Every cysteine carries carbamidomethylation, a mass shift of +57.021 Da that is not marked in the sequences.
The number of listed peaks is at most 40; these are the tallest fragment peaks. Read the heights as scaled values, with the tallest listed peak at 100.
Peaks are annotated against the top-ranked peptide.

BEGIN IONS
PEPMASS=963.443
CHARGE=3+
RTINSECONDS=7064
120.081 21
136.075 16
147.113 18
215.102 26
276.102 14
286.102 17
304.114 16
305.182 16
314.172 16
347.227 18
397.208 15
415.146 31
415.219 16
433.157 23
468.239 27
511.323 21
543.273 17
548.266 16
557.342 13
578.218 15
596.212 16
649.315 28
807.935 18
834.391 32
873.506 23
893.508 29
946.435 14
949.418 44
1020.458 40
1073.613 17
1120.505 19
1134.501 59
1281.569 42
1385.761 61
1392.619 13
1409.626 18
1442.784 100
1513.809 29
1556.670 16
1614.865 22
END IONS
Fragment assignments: {"147.113": "y1 +K", "305.182": "y3 +AS", "548.266": "y5 +DQ", "649.315": "y6 +T", "834.391": "y8 +NA", "949.418": "y9 +D", "1020.458": "y10 +A", "1134.501": "y11 +N", "1281.569": "y12 +F", "1409.626": "y13 +Q", "1556.670": "y14 +M(ox)", "304.114": "b3 +SDT", "433.157": "b4 +E", "1120.505": "b11", "286.102": "b3-H2O", "415.146": "b4-H2O", "276.102": "internal M(ox)Q", "120.081": "imm(F)", "136.075": "imm(Y)"}
Top candidate: SDTEYGPLTGVIVM(ox)QFNADNATDQASK
P(correct): 75%
Alternatives: SDTEYGPLTGVIVM(ox)QFNADNATDQSAK, probability 10%
More than one sequence is compatible with the scan.
Measured neutral mass: 2887.307 Da

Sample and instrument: Proteolytic enzyme: trypsin. Fragment spectra were generated by HCD and measured on Orbitrap Exploris 480.